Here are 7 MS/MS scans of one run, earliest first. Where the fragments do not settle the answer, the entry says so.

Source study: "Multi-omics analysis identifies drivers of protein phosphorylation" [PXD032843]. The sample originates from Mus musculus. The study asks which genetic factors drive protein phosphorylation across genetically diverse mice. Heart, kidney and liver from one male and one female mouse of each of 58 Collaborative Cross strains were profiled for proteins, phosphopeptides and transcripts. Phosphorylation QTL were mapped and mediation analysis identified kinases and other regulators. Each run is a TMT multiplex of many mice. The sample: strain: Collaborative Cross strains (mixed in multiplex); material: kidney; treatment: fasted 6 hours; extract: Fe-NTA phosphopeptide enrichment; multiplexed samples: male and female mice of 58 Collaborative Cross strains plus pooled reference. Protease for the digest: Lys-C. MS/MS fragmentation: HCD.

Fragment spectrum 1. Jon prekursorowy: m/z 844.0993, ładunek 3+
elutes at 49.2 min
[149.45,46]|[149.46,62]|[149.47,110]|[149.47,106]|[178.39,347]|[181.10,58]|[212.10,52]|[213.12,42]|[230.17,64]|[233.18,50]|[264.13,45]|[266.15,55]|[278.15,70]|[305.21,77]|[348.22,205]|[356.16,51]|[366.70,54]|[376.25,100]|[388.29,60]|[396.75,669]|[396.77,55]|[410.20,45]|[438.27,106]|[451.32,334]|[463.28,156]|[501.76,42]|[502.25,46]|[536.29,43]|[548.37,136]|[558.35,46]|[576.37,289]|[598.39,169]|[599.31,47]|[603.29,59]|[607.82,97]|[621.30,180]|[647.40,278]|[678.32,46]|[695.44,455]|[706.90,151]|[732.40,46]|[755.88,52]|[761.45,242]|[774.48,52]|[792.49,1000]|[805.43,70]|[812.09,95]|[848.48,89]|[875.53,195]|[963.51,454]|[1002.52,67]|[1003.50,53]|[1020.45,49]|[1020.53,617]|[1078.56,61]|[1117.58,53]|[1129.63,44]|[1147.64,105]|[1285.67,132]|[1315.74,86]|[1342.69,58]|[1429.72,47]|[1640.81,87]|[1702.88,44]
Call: [+304.2071]-ASIANSDGPPAGSQT[+79.9663]PPFK[+304.2071]
Reliability: 98%
Alternative assignments: n/a
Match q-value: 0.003
Source protein: Phosphatase and actin regulator (Phactr2, Q91VK6)
Explained peaks: y1 +K[+304.2071] at 451.32, y2 +F at 598.39, y3 +P at 695.44, y3++ at 348.22, y4 +P at 792.49, y4++ at 396.75, y11++ at 755.88, b1 +[+304.2071]-A at 376.25, b2 +S at 463.28, b3 +I at 576.37, b4 +A at 647.40, b5 +N at 761.45, b6 +S at 848.48, b7 +D at 963.51, b8 +G at 1020.53, b9 +P at 1117.58, b11 +PA at 1285.67, b12 +G at 1342.69, b13 +S at 1429.72, y4-H2O at 774.48, y5-H3PO4 at 875.53, y5-H3PO4++ at 438.27, y8-H3PO4 at 1147.64, y10-H3PO4 at 1315.74, y11-H3PO4++ at 706.90, b3-H2O at 558.35, b8-H2O at 1002.52, b8-NH3 at 1003.50, b15-H3PO4 at 1640.81, a3 at 548.37, internal-PPA at 266.15, internal-PPAGS at 410.20, tag ion at 305.21

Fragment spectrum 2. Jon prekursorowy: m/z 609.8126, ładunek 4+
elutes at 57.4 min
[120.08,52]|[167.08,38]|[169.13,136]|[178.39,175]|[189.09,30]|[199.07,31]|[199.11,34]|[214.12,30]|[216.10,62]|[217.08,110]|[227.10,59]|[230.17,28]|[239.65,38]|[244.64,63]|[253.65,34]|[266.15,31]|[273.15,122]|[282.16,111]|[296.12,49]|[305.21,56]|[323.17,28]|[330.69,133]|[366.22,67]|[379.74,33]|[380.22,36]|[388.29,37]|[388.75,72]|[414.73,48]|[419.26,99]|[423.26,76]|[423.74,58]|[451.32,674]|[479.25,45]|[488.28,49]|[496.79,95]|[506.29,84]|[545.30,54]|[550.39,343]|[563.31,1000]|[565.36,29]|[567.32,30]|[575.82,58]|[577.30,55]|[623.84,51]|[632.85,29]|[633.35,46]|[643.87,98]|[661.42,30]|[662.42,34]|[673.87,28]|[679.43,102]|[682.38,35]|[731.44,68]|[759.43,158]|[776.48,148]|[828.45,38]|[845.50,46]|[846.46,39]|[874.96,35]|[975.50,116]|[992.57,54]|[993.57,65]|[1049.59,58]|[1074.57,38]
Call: [+304.2071]-NSGPVSEVNTGFS[+79.9663]PEVK[+304.2071]
Reliability: 99%
Alternative assignments: n/a
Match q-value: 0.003
Source protein: Serine/arginine repetitive matrix protein 2 (Srrm2, Q8BTI8)
Explained peaks: y1 +K[+304.2071] at 451.32, y2 +V at 550.39, y3 +E at 679.43, y4 +P at 776.48, y4++ at 388.75, b1 +[+304.2071]-N at 419.26, b2 +S at 506.29, b3 +G at 563.31, b5 +PV at 759.43, b6 +S at 846.46, b7 +E at 975.50, b8 +V at 1074.57, y3-H2O at 661.42, y4-H2O++ at 379.74, y5-H3PO4 at 845.50, y5-H3PO4++ at 423.26, y6-H3PO4 at 992.57, y6-H3PO4++ at 496.79, y7-H3PO4 at 1049.59, y8-H3PO4++ at 575.82, y9-H3PO4++ at 632.85, y10-H3PO4++ at 682.38, b2-H2O at 488.28, b3-H2O at 545.30, b6-H2O at 828.45, a5 at 731.44, internal-SE-CO at 189.09, internal-SE-H2O at 199.07, internal-PE-CO at 199.11, internal-VN at 214.12, internal-NT at 216.10, internal-SE at 217.08, internal-PE at 227.10, imm. F at 120.08, tag ion at 305.21, y6-H3PO4 isotope at 993.57

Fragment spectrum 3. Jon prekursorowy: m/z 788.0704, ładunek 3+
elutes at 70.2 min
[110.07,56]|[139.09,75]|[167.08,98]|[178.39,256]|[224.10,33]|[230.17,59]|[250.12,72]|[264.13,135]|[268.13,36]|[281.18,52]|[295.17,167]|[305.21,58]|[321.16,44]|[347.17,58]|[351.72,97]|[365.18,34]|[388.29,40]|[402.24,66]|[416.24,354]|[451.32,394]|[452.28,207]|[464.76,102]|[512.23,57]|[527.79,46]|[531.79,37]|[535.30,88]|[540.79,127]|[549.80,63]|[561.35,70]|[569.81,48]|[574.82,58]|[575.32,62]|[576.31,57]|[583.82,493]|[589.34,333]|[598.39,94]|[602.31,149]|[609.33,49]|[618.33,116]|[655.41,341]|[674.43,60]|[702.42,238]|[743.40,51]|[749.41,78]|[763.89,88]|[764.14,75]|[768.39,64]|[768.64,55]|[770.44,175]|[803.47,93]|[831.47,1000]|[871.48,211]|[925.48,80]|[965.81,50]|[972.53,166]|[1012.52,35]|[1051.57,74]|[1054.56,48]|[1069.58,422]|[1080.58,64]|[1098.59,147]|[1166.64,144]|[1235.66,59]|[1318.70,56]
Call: [+304.2071]-FHLEPTS[+79.9663]PPTTDGFK[+304.2071]
Reliability: 98%
Alternative assignments: n/a
Source protein: Glycogen [starch] synthase, liver (Gys2, Q8VCB3)
Explained peaks: y1 +K[+304.2071] at 451.32, y2 +F at 598.39, y3 +G at 655.41, y4 +D at 770.44, y5 +T at 871.48, y6 +T at 972.53, y7 +P at 1069.58, y7++ at 535.30, y8 +P at 1166.64, y8++ at 583.82, b1 +[+304.2071]-F at 452.28, b2 +H at 589.34, b2++ at 295.17, b3 +L at 702.42, b3++ at 351.72, b4 +E at 831.47, b4++ at 416.24, b5++ +P at 464.76, y7-H2O at 1051.57, y8-H2O++ at 574.82, y9-H3PO4 at 1235.66, y9-H3PO4++ at 618.33, b7-H3PO4 at 1098.59, b7-H3PO4++ at 549.80, a2 at 561.35, a3 at 674.43, a4 at 803.47, internal-PPTTD at 512.23, imm. H at 110.07, tag ion at 305.21, y8-H2O++ isotope at 575.32

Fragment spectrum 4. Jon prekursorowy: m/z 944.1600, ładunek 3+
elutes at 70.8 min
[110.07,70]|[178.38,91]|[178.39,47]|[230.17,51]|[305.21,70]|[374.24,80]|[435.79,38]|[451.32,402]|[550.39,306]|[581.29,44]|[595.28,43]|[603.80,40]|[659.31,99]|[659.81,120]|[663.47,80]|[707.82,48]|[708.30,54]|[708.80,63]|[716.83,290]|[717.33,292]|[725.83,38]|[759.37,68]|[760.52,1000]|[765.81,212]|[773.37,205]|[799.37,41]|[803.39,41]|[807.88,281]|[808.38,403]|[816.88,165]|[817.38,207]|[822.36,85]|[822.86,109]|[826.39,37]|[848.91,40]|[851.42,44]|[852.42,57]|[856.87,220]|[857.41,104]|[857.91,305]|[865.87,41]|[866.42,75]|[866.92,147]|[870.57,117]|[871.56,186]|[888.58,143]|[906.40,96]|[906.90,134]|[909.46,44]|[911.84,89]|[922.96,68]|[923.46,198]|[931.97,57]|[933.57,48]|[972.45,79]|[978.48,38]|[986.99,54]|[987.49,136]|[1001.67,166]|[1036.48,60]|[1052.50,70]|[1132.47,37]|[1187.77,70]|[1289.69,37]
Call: [+304.2071]-S[+79.9663]TSSAMGGSHQDLSVIQPIVK[+304.2071]
Reliability: 60%
Alternative assignments: [+304.2071]-STS[+79.9663]SAMGGSHQDLSVIQPIVK[+304.2071] - 20%; [+304.2071]-STSS[+79.9663]AMGGSHQDLSVIQPIVK[+304.2071] - 10%; [+304.2071]-ST[+79.9663]SSAMGGSHQDLSVIQPIVK[+304.2071] - 5%
Source protein: Rab-3A-interacting protein (Rab3ip, Q68EF0)
Explained peaks for the leading candidate: y1 +K[+304.2071] at 451.32, y2 +V at 550.39, y3 +I at 663.47, y4 +P at 760.52, y5 +Q at 888.58, y6 +I at 1001.67, y8 +SV at 1187.77, b11++ at 708.30, b12++ +D at 765.81, b13++ +L at 822.36, b14++ +S at 865.87, y5-NH3 at 871.56, b6-H3PO4 at 851.42, b9-H3PO4 at 1052.50, b9-H2O at 1132.47, b10-H3PO4++ at 595.28, b11-H3PO4++ at 659.31, b12-H3PO4++ at 716.83, b13-H3PO4++ at 773.37, b14-H3PO4++ at 816.88, b14-H2O++ at 856.87, b15-H3PO4++ at 866.42, b15-H2O++ at 906.40, b16-H3PO4++ at 922.96, b17-H3PO4++ at 986.99, imm. H at 110.07, tag ion at 305.21, b11-H3PO4++ isotope at 659.81, b11++ isotope at 708.80, b12-H3PO4++ isotope at 717.33, b14-H3PO4++ isotope at 817.38, b13++ isotope at 822.86, b15-H3PO4++ isotope at 866.92, b15-H2O++ isotope at 906.90

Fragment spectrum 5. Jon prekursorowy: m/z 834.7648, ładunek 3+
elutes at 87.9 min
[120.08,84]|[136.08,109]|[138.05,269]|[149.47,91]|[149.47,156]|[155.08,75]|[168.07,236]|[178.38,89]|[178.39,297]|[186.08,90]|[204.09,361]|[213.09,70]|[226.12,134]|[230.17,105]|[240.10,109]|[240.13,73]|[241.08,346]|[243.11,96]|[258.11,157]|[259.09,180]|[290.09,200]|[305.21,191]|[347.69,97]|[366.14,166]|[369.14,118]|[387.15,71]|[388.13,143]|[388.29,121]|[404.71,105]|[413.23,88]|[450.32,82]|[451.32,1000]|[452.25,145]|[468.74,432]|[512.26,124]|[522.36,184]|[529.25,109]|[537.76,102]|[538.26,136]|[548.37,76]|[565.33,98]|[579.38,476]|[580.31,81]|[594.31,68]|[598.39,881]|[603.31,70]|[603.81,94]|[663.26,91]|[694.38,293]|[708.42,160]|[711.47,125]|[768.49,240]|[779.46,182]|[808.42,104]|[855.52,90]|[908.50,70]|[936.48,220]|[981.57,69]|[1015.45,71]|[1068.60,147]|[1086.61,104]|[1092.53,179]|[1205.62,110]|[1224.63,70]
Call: [+304.2071]-M[+15.9949]LENQSS[+79.9663]LLSGSSGIFK[+304.2071]
Reliability: 65%
Alternative assignments: [+304.2071]-M[+15.9949]LENQSSLLSGS[+79.9663]SGIFK[+304.2071] - 15%; [+304.2071]-M[+15.9949]LENQS[+79.9663]SLLSGSSGIFK[+304.2071] - 15%; [+304.2071]-M[+15.9949]LENQSSLLS[+79.9663]GSSGIFK[+304.2071] - 5%
Source protein: Monocarboxylate transporter 10 (Slc16a10, Q3U9N9)
Explained peaks for the leading candidate: y1 +K[+304.2071] at 451.32, y2 +F at 598.39, y3 +I at 711.47, y4 +G at 768.49, y5 +S at 855.52, y8 +SGS at 1086.61, b1 +[+304.2071]-M[+15.9949] at 452.25, b2 +L at 565.33, b3 +E at 694.38, b4 +N at 808.42, b5 +Q at 936.48, y7-H2O at 981.57, y8-H2O at 1068.60, b7-H3PO4 at 1092.53, b8-H3PO4 at 1205.62, imm. F at 120.08, tag ion at 305.21

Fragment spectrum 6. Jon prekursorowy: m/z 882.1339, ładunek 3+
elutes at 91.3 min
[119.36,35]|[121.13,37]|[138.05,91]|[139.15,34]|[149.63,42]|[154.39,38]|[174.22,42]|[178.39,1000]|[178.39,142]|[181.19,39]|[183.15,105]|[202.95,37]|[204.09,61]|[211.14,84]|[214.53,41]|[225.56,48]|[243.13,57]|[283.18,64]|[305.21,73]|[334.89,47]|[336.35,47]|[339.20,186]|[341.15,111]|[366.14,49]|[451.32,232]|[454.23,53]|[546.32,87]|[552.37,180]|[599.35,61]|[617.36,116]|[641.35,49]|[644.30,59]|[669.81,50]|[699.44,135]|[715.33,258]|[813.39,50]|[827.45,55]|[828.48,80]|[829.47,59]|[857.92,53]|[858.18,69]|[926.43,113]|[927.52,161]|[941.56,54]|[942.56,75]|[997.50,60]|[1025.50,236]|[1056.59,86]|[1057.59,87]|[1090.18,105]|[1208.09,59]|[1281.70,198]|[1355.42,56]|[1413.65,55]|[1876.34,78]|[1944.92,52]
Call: [+304.2071]-TS[+79.9663]AAPGGVPLQPQDLEFTK[+304.2071]
Reliability: 80%
Alternative assignments: [+304.2071]-T[+79.9663]SAAPGGVPLQPQDLEFTK[+304.2071] - 20%
Source protein: Cytochrome b-c1 complex subunit 2, mitochondrial (Uqcrc2, Q9DB77)
Explained peaks for the leading candidate: y1 +K[+304.2071] at 451.32, y2 +T at 552.37, y3 +F at 699.44, y4 +E at 828.48, y5 +L at 941.56, y6 +D at 1056.59, y8 +PQ at 1281.70, y8++ at 641.35, b3 +[+304.2071]-TS[+79.9663]A at 644.30, b4 +A at 715.33, b7 +PGG at 926.43, b8 +V at 1025.50, b3-H3PO4 at 546.32, b4-H3PO4 at 617.36, b8-H3PO4 at 927.52, a8 at 997.50, internal-PLQ at 339.20, internal-PQD at 341.15, internal-PQDL at 454.23, tag ion at 305.21, y4 isotope at 829.47, y6 isotope at 1057.59

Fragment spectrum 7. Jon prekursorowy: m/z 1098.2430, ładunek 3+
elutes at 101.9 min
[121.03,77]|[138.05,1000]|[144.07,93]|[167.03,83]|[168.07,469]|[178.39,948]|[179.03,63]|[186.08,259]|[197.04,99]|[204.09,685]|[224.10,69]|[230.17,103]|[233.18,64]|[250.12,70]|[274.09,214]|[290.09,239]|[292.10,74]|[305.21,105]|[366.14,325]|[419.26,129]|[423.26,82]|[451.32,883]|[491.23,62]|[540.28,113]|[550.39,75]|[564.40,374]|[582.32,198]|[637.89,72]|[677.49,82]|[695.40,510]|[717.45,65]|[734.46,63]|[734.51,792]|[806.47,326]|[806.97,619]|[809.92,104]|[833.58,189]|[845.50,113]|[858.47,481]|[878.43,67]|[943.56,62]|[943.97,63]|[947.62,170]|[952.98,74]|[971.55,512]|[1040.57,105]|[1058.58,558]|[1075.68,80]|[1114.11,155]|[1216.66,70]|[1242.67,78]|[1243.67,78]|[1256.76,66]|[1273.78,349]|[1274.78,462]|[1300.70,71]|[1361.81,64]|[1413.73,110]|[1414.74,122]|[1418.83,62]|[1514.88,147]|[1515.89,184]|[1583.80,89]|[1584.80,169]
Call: [+304.2071]-NYLYLSPSGNTS[+79.9663]PPGSPTQNVGLLK[+304.2071]
Reliability: 85%
Alternative assignments: [+304.2071]-NYLYLSPSGNT[+79.9663]SPPGSPTQNVGLLK[+304.2071] - 10%
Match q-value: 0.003
Source protein: Tumor protein D52 (Tpd52, Q62393)
Explained peaks for the leading candidate: y1 +K[+304.2071] at 451.32, y2 +L at 564.40, y3 +L at 677.49, y4 +G at 734.51, y5 +V at 833.58, y6 +N at 947.62, y7 +Q at 1075.68, y9 +PT at 1273.78, y12 +PGS at 1514.88, y13++ +P at 806.47, b1 +[+304.2071]-N at 419.26, b2 +Y at 582.32, b3 +L at 695.40, b4 +Y at 858.47, b5 +L at 971.55, b6 +S at 1058.58, b8 +PS at 1242.67, b10 +GN at 1413.73, y9-NH3 at 1256.76, b6-H2O at 1040.57, b12-H3PO4 at 1583.80, a5 at 943.56, internal-PTQNV at 540.28, tag ion at 305.21, y13++ isotope at 806.97, b8 isotope at 1243.67, y9 isotope at 1274.78, b10 isotope at 1414.74, y12 isotope at 1515.89, b12-H3PO4 isotope at 1584.80